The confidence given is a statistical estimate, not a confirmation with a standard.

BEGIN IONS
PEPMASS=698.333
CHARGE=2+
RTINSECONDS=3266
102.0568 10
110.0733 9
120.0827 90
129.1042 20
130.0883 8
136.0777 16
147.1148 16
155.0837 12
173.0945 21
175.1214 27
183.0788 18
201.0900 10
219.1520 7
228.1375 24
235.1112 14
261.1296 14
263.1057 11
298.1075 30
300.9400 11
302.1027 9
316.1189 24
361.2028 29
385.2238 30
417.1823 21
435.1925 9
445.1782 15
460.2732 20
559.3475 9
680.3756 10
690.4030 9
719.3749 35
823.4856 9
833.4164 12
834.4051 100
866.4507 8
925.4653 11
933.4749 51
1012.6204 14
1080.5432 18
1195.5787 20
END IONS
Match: EADFVN(deam)C(cam)VVWR
Match confidence: confident
Other candidates: none found
Modified residues: deamidation on N6 and carbamidomethylation on C7 | Calculated mass: 1394.6289 Da | Share of listed intensity explained: 66% | Backbone bonds with an ion: 9 of 10 | Protein: Single-stranded DNA-binding protein (ssbA, A0A1D2M051) | Protein positions: 45-55 | Taxon: Brochothrix thermosphacta | Order taken from the database: E1-A2
Peak annotations: a1 at 102.0568 | Imm-F at 120.0827 | a2 at 173.0945 | y1 at 175.1214 | b2-H2O at 183.0788 | b2 at 201.0900 | int DF-CO at 235.1112 | int DF at 263.1057 | b3-H2O at 298.1075 | b3 at 316.1189 | y2 at 361.2028 | b4-H2O at 445.1782 | y3 at 460.2732 | y4 at 559.3475 | y5 at 719.3749 | y6 at 834.4051 | y7 at 933.4749 | y8 at 1080.5432 | y9 at 1195.5787

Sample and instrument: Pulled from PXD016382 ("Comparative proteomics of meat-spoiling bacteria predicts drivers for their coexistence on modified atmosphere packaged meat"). The sample: material: bacterial cells; medium: meat simulation medium; time: exponential growth phase. Protease used: trypsin. Mass spectrometer Q Exactive HF-X, fragmentation HCD.